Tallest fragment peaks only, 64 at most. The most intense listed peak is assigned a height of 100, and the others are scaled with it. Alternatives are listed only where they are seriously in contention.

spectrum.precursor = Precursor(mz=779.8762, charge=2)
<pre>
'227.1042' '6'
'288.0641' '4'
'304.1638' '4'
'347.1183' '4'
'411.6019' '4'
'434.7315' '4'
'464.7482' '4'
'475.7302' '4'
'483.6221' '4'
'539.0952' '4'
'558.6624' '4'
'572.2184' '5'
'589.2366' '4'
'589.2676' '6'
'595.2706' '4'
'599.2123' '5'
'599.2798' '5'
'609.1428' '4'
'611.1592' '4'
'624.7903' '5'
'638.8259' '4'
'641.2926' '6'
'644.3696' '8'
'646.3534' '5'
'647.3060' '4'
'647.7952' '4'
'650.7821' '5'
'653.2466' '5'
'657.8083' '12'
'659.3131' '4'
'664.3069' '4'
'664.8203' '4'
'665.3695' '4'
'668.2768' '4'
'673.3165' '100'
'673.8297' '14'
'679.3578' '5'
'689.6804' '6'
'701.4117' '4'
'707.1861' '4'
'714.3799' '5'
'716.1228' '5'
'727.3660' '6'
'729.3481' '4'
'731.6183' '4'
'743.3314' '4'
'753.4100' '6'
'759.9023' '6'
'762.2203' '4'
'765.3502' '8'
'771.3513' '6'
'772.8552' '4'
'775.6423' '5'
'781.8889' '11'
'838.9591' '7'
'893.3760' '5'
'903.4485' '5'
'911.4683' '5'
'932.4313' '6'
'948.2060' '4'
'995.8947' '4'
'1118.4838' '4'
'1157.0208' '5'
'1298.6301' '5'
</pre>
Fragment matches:
304.1638 → y2+
646.3534 → y6+
903.4485 → y8+
624.7903 → y11++
673.3165 → y12++
664.3069 → y12-H2O++
572.2184 → PTDEE internal
Peptide call: GGVPTDEEQATGLER (prob. 90%)
PTMs: none
Matched intensity: 30%
Backbone bonds with an ion: 5 of 14
Order not fixed by the main ion series: G1-V3, T5-E7, E8-Q9, A10-L13, E14-R15

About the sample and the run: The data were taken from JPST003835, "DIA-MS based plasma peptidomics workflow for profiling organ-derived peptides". This sample is of Mus musculus origin. The sample: material: liver; extract: endogenous peptide extract. Measurement was carried out with no protease digestion. Source instrument: timsTOF HT.